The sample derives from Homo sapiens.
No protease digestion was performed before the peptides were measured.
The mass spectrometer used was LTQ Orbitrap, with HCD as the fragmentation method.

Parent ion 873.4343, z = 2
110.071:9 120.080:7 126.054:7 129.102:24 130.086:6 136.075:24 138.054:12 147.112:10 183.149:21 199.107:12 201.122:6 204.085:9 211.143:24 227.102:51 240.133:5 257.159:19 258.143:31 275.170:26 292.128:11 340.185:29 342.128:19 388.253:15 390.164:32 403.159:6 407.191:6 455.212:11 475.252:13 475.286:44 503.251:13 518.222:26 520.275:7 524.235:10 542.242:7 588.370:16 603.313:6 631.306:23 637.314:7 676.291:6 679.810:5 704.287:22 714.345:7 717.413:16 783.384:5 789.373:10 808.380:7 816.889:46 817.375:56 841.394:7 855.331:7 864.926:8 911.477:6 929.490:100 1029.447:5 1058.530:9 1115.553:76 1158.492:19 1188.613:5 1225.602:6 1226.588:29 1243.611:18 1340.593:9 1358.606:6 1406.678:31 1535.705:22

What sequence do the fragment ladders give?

Precursor at m/z 873.4343 and 2+, hence neutral mass 1744.854 Da.

y series from the C-terminal end, starting value H2O + H+ (19.018):
y1 147.112: +128.094 = K
y2 275.170: +128.058 = Q
y3 388.253: +113.083 = L/I
y4 475.286: +87.033 = S
y5 588.370: +113.084 = L/I
y6 717.413: +129.043 = E
y8 929.490: +212.077 = a gap that may be D + P (this step gives no order)
y9 1058.530: +129.040 = E
y10 1115.553: +57.023 = G
y11 1243.611: +128.058 = Q
y12 1406.678: +163.067 = Y
y13 1535.705: +129.027 = E
Difference between MH+ and the last y ion: 210.16 = a gap that may be L/I + P (this step gives no order)

The b series is read from the N-terminus and starts from a proton (1.007):
b2 211.143: +210.136 = a gap that may be L/I + P (this step gives no order)
b3 340.185: +129.042 = E
b4 503.251: +163.066 = Y
b5 631.306: +128.055 = Q
b ion 817.375: +186.069 = a gap that may be W, or A + D, or E + G (this step gives no order)
b ion 1029.447: +212.072 = a gap that may be D + P (this step gives no order)
b ion 1158.492: +129.045 = E
b ion 1358.606: +200.114 = a gap that may be L/I + S, or T + V (this step gives no order)
End of the b ladder to MH+ - H2O: 369.24 = unidentified residues

What the steps support is [210.136]EYQGE[212.072]ELSLQK; they leave the rest open. L stands for leucine or isoleucine, which have the same mass.

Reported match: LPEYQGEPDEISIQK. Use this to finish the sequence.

- LP: calculated 210.137, observed 210.136
- PD: calculated 212.080, observed 212.072
The peptide's calculated mass is 1744.852 Da.

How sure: 99%
Assigned peaks:
129.102 y1-H2O
130.086 y1-NH3
136.075 Imm-Y
147.112 y1
183.149 a2
199.107 int. PE-CO
201.122 int. IS
211.143 b2
227.102 int. PE
257.159 y2-H2O
258.143 y2-NH3
275.170 y2
292.128 int. YQ
340.185 b3
342.128 int. EPD
388.253 y3
390.164 int. PEY
455.212 int. PDEI
475.252 a4
475.286 y4
503.251 b4
518.222 int. PEYQ
542.242 int. PDEIS
588.370 y5
603.313 a5
631.306 b5
704.287 int. PEYQGE
717.413 y6
789.373 a7
808.380 y14-NH3++
816.889 y14++
817.375 b7
911.477 y8-H2O
929.490 y8
1029.447 b9
1058.530 y9
1115.553 y10
1158.492 b10
1225.602 y11-H2O
1226.588 y11-NH3
1243.611 y11
1340.593 b12-H2O
1358.606 b12
1406.678 y12
1535.705 y13